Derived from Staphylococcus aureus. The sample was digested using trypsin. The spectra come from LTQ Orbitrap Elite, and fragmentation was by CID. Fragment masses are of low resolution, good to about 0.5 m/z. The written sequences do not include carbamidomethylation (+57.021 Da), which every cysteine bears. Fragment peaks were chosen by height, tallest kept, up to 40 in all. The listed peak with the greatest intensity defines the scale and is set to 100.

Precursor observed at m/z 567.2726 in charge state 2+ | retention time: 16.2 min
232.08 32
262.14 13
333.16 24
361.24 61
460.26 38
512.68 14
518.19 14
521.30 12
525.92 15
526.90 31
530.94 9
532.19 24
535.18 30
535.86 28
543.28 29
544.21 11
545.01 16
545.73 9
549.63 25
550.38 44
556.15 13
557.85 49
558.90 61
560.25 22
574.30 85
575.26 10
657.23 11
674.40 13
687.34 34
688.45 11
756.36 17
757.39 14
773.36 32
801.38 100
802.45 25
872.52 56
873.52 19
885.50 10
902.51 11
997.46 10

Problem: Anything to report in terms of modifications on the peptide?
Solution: Yes, specifically oxidation on M1.

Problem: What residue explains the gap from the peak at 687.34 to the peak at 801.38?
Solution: Gap: 114.04 | Match: asparagine (N) | Residue mass: 114.04

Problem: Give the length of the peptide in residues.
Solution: Peptide length = 10 residues.

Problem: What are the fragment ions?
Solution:
- y2 +GR, 232.08
- y3 +E, 361.24
- y4 +V, 460.26
- y5 +N, 574.30
- y6 +I, 687.34
- y7 +N, 801.38
- y8 +A, 872.52
- b2 +M[Oxidation]N, 262.14
- b3 +A, 333.16
- b5 +NI, 560.25
- b6 +N, 674.40
- b7 +V, 773.36
- b8 +E, 902.51
- b5-NH3, 543.28
- b6-NH3, 657.23
- b7-NH3, 756.36
- b5-NH3 iso1, 544.21
- y5 iso1, 575.26
- y6 iso1, 688.45
- y7 iso1, 802.45
- y8 iso1, 873.52

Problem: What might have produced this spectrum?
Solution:
- M[Oxidation]NANINVEGR, probability 99%

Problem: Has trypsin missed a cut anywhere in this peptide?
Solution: None were missed.

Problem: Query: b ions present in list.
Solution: b2, b3, b5, b6, b7 and b8.